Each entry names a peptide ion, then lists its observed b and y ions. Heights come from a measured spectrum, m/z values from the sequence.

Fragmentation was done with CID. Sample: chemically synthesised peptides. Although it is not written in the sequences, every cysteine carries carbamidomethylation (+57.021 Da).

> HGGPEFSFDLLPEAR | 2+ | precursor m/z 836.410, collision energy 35
- [246.156,158] (y2)
- [252.109,29] (b3)
- [349.162,9] (b4)
- [375.199,18] (y3)
- [407.227,5] (y7++)
- [430.190,16] (b8++)
- [472.251,869] (y4)
- [478.204,124] (b5)
- [524.277,10] (y9++)
- [544.246,16] (b10++)
- [585.336,347] (y5)
- [625.273,216] (b6)
- [649.314,23] (b12++)
- [662.333,13] (y11++)
- [698.420,1000] (y6)
- [710.859,67] (y12++)
- [712.305,94] (b7)
- [739.370,157] (y13++)
- [749.354,21] (b14++)
- [767.880,48] (y14++)
- [813.446,328] (y7)
- [859.373,87] (b8)
- [960.515,381] (y8)
- [974.400,614] (b9)
- [1047.547,834] (y9)
- [1087.484,210] (b10)
- [1194.615,492] (y10)
- [1200.568,861] (b11)
- [1297.621,19] (b12)
- [1323.658,62] (y11)
- [1420.711,522] (y12)
- [1426.664,302] (b13)
- [1477.732,938] (y13)
- [1497.701,69] (b14)
- [1534.754,322] (y14)

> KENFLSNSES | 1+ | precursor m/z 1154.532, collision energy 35
- [372.188,16] (b3)
- [436.167,6] (y4)
- [519.256,49] (b4)
- [523.199,28] (y5)
- [632.340,303] (b5)
- [636.284,26] (y6)
- [719.372,188] (b6)
- [783.352,43] (y7)
- [833.415,233] (b7)
- [897.395,66] (y8)
- [920.447,208] (b8)
- [1026.438,46] (y9)
- [1049.490,1000] (b9)

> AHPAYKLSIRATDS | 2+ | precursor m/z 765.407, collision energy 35
- [221.077,3] (y2)
- [306.156,11] (b3)
- [322.124,5] (y3)
- [375.193,34] (y7++)
- [377.193,39] (b4)
- [391.221,6] (b7++)
- [393.162,2] (y4)
- [491.279,7] (b9++)
- [540.257,78] (b5)
- [549.263,69] (y5)
- [569.330,69] (b10++)
- [577.314,32] (y10++)
- [604.849,38] (b11++)
- [612.833,18] (y11++)
- [655.372,54] (b12++)
- [661.359,1000] (y12++)
- [668.352,54] (b6)
- [712.886,545] (b13++)
- [749.379,148] (y7)
- [781.436,23] (b7)
- [862.463,153] (y8)
- [868.468,19] (b8)
- [981.552,25] (b9)
- [990.558,106] (y9)
- [1137.653,11] (b10)
- [1153.621,88] (y10)
- [1224.658,33] (y11)
- [1321.711,504] (y12)

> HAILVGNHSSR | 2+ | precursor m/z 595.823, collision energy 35
- [175.119,20] (y1)
- [209.103,410] (b2)
- [262.151,27] (y2)
- [296.184,2] (b6++)
- [322.187,273] (b3)
- [329.157,15] (y6++)
- [349.183,87] (y3)
- [378.691,7] (y7++)
- [435.233,292] (y8++)
- [435.271,292] (b4)
- [465.251,2] (b9++)
- [486.242,83] (y4)
- [491.775,94] (y9++)
- [508.767,19] (b10++)
- [527.294,223] (y10++)
- [534.340,439] (b5)
- [591.361,15] (b6)
- [600.285,13] (y5)
- [657.306,774] (y6)
- [705.404,64] (b7)
- [756.375,626] (y7)
- [842.463,75] (b8)
- [869.459,859] (y8)
- [929.495,51] (b9)
- [982.543,1000] (y9)
- [1016.527,30] (b10)
- [1053.580,109] (y10)

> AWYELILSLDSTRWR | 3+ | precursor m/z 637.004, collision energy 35
- [258.124,94] (b2)
- [259.153,13] (y3++)
- [353.193,3] (y5++)
- [361.198,2] (y2)
- [410.707,7] (y6++)
- [421.187,11] (b3)
- [467.249,13] (y7++)
- [510.765,54] (y8++)
- [517.299,1] (y3)
- [550.230,13] (b4)
- [567.307,55] (y9++)
- [618.347,8] (y4)
- [623.849,78] (y10++)
- [663.314,14] (b5)
- [680.391,62] (y11++)
- [705.379,2] (y5)
- [744.912,136] (y12++)
- [774.906,2] (b13++)
- [776.398,14] (b6)
- [826.444,1000] (y13++)
- [867.946,2] (b14++)
- [889.482,13] (b7)
- [919.483,12] (y14++)
- [933.490,1] (y7)
- [976.514,3] (b8)
- [1020.522,1] (y8)
- [1089.598,1] (b9)
- [1204.625,1] (b10)
- [1291.657,1] (b11)

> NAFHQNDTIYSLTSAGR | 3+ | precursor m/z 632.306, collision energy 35
- [186.087,3] (b2)
- [232.140,75] (y2)
- [235.611,1] (b4++)
- [246.132,3] (y5++)
- [299.640,1] (b5++)
- [302.674,7] (y6++)
- [303.178,178] (y3)
- [333.156,7] (b3)
- [346.190,22] (y7++)
- [356.662,3] (b6++)
- [390.210,491] (y4)
- [414.175,8] (b7++)
- [427.722,241] (y8++)
- [464.699,98] (b8++)
- [470.215,11] (b4)
- [484.264,27] (y9++)
- [491.257,1000] (y5)
- [521.241,381] (b9++)
- [534.788,6] (y10++)
- [592.301,6] (y11++)
- [598.273,19] (b5)
- [602.773,424] (b10++)
- [604.341,362] (y6)
- [646.289,195] (b11++)
- [649.323,2] (y12++)
- [691.373,310] (y7)
- [702.831,385] (b12++)
- [712.316,12] (b6)
- [713.352,11] (y13++)
- [753.355,734] (b13++)
- [781.882,15] (y14++)
- [796.871,213] (b14++)
- [827.343,28] (b7)
- [832.389,189] (b15++)
- [854.437,416] (y8)
- [855.416,385] (y15++)
- [860.900,64] (b16++)
- [890.934,12] (y16++)
- [928.391,136] (b8)
- [967.521,17] (y9)
- [1041.475,239] (b9)
- [1068.568,2] (y10)
- [1204.538,24] (b10)
- [1291.570,4] (b11)
- [1404.654,1] (b12)

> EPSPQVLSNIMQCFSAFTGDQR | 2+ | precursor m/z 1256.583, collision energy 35
- [411.187,27] (b4)
- [418.204,43] (y3)
- [475.226,118] (y4)
- [576.274,284] (y5)
- [638.314,97] (b6)
- [723.342,665] (y6)
- [724.308,136] (y12++)
- [794.379,514] (y7)
- [881.388,516] (y15++)
- [881.411,516] (y8)
- [937.930,33] (y16++)
- [1028.480,290] (y9)
- [1065.557,32] (b10)
- [1100.020,396] (y19++)
- [1143.536,263] (y20++)
- [1188.510,454] (y10)
- [1196.598,116] (b11)
- [1316.569,360] (y11)
- [1324.657,61] (b12)
- [1447.609,745] (y12)
- [1484.687,59] (b13)
- [1560.693,376] (y13)
- [1631.756,106] (b14)
- [1674.736,197] (y14)
- [1761.768,1000] (y15)
- [1789.825,112] (b16)
- [1874.852,415] (y16)
- [1936.893,56] (b17)
- [1973.921,104] (y17)

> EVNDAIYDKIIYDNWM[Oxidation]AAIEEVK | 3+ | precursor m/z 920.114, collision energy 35
- [309.179,5] (y5++)
- [343.161,29] (b3)
- [375.224,115] (y3)
- [380.216,14] (y7++)
- [458.188,72] (b4)
- [504.266,428] (y4)
- [529.225,141] (b5)
- [581.293,150] (b10++)
- [603.795,55] (y10++)
- [617.350,338] (y5)
- [637.835,104] (b11++)
- [642.309,266] (b6)
- [661.308,118] (y11++)
- [688.388,394] (y6)
- [719.367,131] (b12++)
- [742.840,551] (y12++)
- [759.425,611] (y7)
- [776.880,322] (b13++)
- [799.382,375] (y13++)
- [805.373,345] (b7)
- [855.924,294] (y14++)
- [906.460,633] (y8)
- [977.485,125] (y16++)
- [1000.459,194] (b16++)
- [1035.978,156] (b17++)
- [1048.495,266] (b9)
- [1059.017,1000] (y17++)
- [1071.496,413] (b18++)
- [1092.539,245] (y9)
- [1115.559,463] (y18++)
- [1128.038,396] (b19++)
- [1151.077,112] (y19++)
- [1161.579,294] (b10)
- [1192.559,188] (b20++)
- [1206.582,182] (y10)
- [1208.591,145] (y20++)
- [1257.081,288] (b21++)
- [1265.612,545] (y21++)
- [1274.663,392] (b11)
- [1306.615,493] (b22++)
- [1315.146,90] (y22++)
- [1321.609,205] (y11)
- [1437.726,176] (b12)
- [1484.673,205] (y12)
- [1552.753,9] (b13)
- [1597.757,123] (y13)
- [1666.796,53] (b14)
- [1710.841,9] (y14)
- [1838.936,8] (y15)
- [1852.875,7] (b15)

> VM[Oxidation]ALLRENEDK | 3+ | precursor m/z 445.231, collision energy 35
- [147.113,23] (y1)
- [196.095,1] (y3++)
- [247.111,74] (b2)
- [253.116,2] (y4++)
- [262.140,133] (y2)
- [317.638,2] (y5++)
- [318.148,41] (b3)
- [350.712,9] (b6++)
- [391.182,21] (y3)
- [395.688,21] (y6++)
- [415.234,10] (b7++)
- [431.232,26] (b4)
- [452.230,35] (y7++)
- [472.255,18] (b8++)
- [505.225,37] (y4)
- [508.772,131] (y8++)
- [536.776,122] (b9++)
- [544.291,1000] (y9++)
- [544.316,1000] (b5)
- [594.290,44] (b10++)
- [617.808,587] (y10++)
- [634.268,6] (y5)
- [700.417,6] (b6)
- [790.369,1] (y6)
- [829.460,1] (b7)
- [903.453,2] (y7)
- [943.503,4] (b8)
- [1016.537,1] (y8)
- [1072.546,1] (b9)

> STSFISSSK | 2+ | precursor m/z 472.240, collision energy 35
- [147.113,24] (y1)
- [189.087,290] (b2)
- [234.145,16] (y2)
- [276.119,29] (b3)
- [321.177,97] (y3)
- [334.684,6] (y6++)
- [378.200,60] (y7++)
- [408.209,367] (y4)
- [423.187,82] (b4)
- [428.724,37] (y8++)
- [521.293,217] (y5)
- [536.271,100] (b5)
- [623.304,50] (b6)
- [668.361,376] (y6)
- [710.336,14] (b7)
- [755.393,1000] (y7)
- [797.368,51] (b8)
- [856.441,10] (y8)

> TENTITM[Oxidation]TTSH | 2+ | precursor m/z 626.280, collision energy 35
- [231.098,126] (b2)
- [243.109,15] (y2)
- [344.156,33] (y3)
- [345.140,46] (b3)
- [347.147,3] (y6++)
- [403.689,1] (y7++)
- [445.204,97] (y4)
- [446.188,112] (b4)
- [454.213,3] (y8++)
- [511.235,172] (y9++)
- [559.272,219] (b5)
- [575.756,17] (y10++)
- [592.240,114] (y5)
- [660.320,21] (b6)
- [693.287,1000] (y6)
- [806.371,206] (y7)
- [807.355,82] (b7)
- [907.419,125] (y8)
- [908.403,52] (b8)
- [1009.451,9] (b9)
- [1021.462,272] (y9)
- [1096.483,6] (b10)